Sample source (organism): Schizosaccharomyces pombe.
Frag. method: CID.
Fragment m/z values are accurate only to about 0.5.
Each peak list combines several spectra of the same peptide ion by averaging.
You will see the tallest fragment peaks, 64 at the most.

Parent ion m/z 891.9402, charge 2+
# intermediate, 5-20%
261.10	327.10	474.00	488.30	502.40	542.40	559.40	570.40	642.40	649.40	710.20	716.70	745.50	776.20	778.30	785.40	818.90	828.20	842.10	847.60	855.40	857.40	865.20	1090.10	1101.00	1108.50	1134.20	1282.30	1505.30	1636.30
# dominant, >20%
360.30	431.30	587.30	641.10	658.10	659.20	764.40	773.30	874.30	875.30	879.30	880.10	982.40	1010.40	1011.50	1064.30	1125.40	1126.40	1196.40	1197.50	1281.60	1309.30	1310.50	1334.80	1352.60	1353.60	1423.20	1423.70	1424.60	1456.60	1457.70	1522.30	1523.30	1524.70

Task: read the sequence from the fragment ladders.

The precursor sits at m/z 891.9402 with charge 2+, so the neutral mass is 1781.866 Da.

Starting from water plus a proton (19.018), the y series reads from the C-terminus:
y2 261.10: +242.08 = maybe E + L/I, or K/Q + N; order not shown
y3 360.30: +99.20 = V
y4 431.30: +71.00 = A
y5 502.40: +71.10 = A
y6 649.40: +147.00 = F
y7 764.40: +115.00 = D
y8 879.30: +114.90 = D
y9 1010.40: +131.10 = M
y10 1125.40: +115.00 = D
y11 1196.40: +71.00 = A
y12 1309.30: +112.90 = L/I
y13 1456.60: +147.30 = F
MH+ exceeds the last y ion by 326.27, corresponding to possibly Y + Y

Beginning at a proton (1.007), read the b ions from the N-terminus:
b 327.10: +326.09 = possibly Y + Y
b 474.00: +146.90 = F
b 587.30: +113.30 = L/I
b 658.10: +70.80 = A
b 773.30: +115.20 = D
b 1134.20: +360.90 = residues not identified by this step
b 1281.60: +147.40 = F
b 1352.60: +71.00 = A
b 1423.70: +71.10 = A
(MH+ - H2O) less the final b ion: 341.16 = residues not identified by this step

Putting the steps together: [326.09]FLADMDDFAAV[242.08]. This is not a full sequence. L = Leu or Ile.

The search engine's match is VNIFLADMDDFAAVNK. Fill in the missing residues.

Gap 326.09 -> VNI (326.195)
Gap 242.08 -> NK (242.138)
Total: 1781.866 Da calculated, 1781.866 Da from the precursor.

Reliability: 99%
Labelled peaks:
261.10,y2
327.10,b3
360.30,y3
431.30,y4
474.00,b4
502.40,y5
559.40,a5
570.40,b5-NH3
587.30,b5
649.40,y6
658.10,b6
745.50,a7
764.40,y7
773.30,b7
785.40,y14^2
879.30,y8
1010.40,y9
1011.50,y9 M+1
1125.40,y10
1126.40,y10 M+1
1134.20,b10
1196.40,y11
1197.50,y11 M+1
1281.60,b11
1309.30,y12
1310.50,y12 M+1
1352.60,b12
1353.60,b12 M+1
1423.70,b13
1424.60,b13 M+1
1456.60,y13